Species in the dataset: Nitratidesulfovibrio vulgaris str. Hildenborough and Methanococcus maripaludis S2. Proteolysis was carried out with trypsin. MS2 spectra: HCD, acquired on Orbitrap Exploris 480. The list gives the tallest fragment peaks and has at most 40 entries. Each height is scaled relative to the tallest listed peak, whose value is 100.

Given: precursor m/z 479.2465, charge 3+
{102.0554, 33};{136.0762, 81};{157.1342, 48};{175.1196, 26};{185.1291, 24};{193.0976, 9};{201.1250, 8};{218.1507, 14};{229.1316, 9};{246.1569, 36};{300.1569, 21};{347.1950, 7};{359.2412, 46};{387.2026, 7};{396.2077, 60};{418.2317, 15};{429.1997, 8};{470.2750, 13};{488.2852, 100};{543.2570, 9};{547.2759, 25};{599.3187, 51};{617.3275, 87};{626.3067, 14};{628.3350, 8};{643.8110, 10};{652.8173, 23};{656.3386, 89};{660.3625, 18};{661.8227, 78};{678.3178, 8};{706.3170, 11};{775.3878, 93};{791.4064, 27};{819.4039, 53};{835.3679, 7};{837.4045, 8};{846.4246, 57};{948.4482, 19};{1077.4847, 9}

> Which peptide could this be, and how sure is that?
IAREEGYEEIAR (99%)

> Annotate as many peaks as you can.
175.1196 is y1 | 246.1569 is y2 | 359.2412 is y3 | 488.2852 is y4 | 617.3275 is y5 | 837.4045 is y7 | 626.3067 is y10^2 | 661.8227 is y11^2 | 185.1291 is b2 | 470.2750 is b4 | 599.3187 is b5 | 656.3386 is b6 | 819.4039 is b7 | 948.4482 is b8 | 1077.4847 is b9 | 229.1316 is y2-NH3 | 652.8173 is y11-H2O^2 | 157.1342 is a2 | 791.4064 is a7 | 102.0554 is imm. E | 136.0762 is imm. Y

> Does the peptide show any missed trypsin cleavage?
1 (after R3).